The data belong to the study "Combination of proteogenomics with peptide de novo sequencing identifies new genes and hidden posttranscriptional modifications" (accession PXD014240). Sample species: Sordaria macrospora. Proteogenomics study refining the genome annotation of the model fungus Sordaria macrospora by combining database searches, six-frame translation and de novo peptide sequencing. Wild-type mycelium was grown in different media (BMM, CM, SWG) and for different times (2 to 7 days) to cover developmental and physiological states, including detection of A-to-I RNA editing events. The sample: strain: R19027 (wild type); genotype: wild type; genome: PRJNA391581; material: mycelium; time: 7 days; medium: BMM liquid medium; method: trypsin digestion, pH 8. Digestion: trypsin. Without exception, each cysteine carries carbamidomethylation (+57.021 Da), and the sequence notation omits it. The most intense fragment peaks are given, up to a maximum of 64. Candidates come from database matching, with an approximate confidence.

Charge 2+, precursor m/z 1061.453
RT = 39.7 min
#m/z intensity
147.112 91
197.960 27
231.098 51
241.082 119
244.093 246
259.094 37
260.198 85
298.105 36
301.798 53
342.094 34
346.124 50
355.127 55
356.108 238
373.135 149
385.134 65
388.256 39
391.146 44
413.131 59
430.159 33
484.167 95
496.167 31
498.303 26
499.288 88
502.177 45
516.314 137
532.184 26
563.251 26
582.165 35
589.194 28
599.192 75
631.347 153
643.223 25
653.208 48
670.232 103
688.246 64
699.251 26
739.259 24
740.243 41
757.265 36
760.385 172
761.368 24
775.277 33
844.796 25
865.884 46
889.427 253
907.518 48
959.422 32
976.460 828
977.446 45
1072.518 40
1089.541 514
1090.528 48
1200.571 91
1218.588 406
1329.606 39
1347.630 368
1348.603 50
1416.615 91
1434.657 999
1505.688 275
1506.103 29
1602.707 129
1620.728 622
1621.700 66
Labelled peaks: {"y(1) +K": 147.112, "y(2) +L": 260.198, "y(3) +Q": 388.256, "y(4) +Q": 516.314, "y(5) +D": 631.347, "y(6) +E": 760.385, "y(7) +E": 889.427, "y(8) +S": 976.460, "y(9) +L": 1089.541, "y(10) +E": 1218.588, "y(11) +E": 1347.630, "y(12) +S": 1434.657, "y(13) +A": 1505.688, "y(14) +N[+0.9840]": 1620.728, "b(2) +EE": 259.094, "b(4) +DQ": 502.177, "b(6) +N[+0.9840]A": 688.246, "b(7) +S": 775.277, "y(4)-H2O": 498.303, "y(4)-NH3": 499.288, "y(8)-NH3": 959.422, "y(9)-NH3": 1072.518, "y(10)-H2O": 1200.571, "y(11)-H2O": 1329.606, "y(14)-H2O": 1602.707, "y(15)-H2O²⁺": 865.884, "b(2)-H2O": 241.082, "b(3)-H2O": 356.108, "b(4)-H2O": 484.167, "b(5)-H2O": 599.192, "b(6)-H2O": 670.232, "b(7)-H2O": 757.265, "a(2)": 231.098, "a(3)": 346.124, "int. DQ": 244.093, "int. EDQ-H2O": 355.127, "int. EDQ": 373.135, "int. DQN[+0.9840]A": 430.159}
Putative peptide: EEDQN[+0.9840]ASEELSEEDQQLK
Estimated probability: 0.99
Intensity explained: 87%; Bonds covered: 15 of 17; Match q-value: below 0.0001; Protein: 26S proteasome regulatory subunit RPN1 (SMACR_04798, A0A8S9A7L0); Taxon: Sordaria macrospora; Observed mass: 2120.891 Da